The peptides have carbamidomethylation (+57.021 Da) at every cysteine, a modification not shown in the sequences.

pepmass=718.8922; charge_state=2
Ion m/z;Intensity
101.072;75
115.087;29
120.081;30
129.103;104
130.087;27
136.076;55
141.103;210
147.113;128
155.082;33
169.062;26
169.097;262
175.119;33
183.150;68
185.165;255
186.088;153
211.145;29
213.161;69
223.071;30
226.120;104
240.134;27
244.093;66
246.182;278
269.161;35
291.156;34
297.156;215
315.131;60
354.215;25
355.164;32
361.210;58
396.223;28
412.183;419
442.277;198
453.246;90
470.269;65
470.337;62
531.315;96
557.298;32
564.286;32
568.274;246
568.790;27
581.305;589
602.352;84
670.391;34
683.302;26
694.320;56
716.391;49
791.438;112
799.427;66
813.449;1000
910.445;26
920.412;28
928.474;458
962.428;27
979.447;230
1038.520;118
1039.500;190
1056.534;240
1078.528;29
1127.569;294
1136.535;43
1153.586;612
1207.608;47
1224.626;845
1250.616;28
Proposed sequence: IVPAQDPNAGLDVK
Posterior probability: 0.99
Competing matches: none in contention
PTMs: none
Monoisotopic mass: 1435.7671 Da
Error: +1.9 ppm
Backbone bonds with an ion: 11 of 13
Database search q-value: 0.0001
Neutral mass: 1435.770 Da
Order taken from the database: I1-V2, G10-L11
Assigned peaks:
101.072 imm. Q
129.103 y1-H2O
130.087 y1-NH3
141.103 internal PA-CO
147.113 y1
169.097 internal PA
185.165 a2
186.088 internal NA
213.161 b2
244.093 internal QD
246.182 y2
297.156 internal PAQ
315.131 internal AQD
361.210 y3
396.223 internal VPAQ
412.183 internal PAQD
453.246 internal PNAGL
531.315 y5
564.286 y11^2+
568.274 internal PNAGLD
602.352 y6
716.391 y7
813.449 y8
928.474 y9
1038.520 y10-H2O
1039.500 y10-NH3
1056.534 y10
1127.569 y11
1207.608 y12-NH3
1224.626 y12

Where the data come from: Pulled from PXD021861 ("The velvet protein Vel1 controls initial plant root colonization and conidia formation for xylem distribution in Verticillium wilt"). In terms of species, the sample is from Verticillium dahliae JR2. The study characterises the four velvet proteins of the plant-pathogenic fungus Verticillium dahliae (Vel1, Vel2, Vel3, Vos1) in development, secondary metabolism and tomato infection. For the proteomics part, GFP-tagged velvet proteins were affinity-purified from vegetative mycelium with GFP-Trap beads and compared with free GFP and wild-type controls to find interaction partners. The proteins were cleaved with trypsin. Mass spectrometer used: Q Exactive HF. Fragment peaks have been charge-reduced to 1+ wherever their charge could be determined.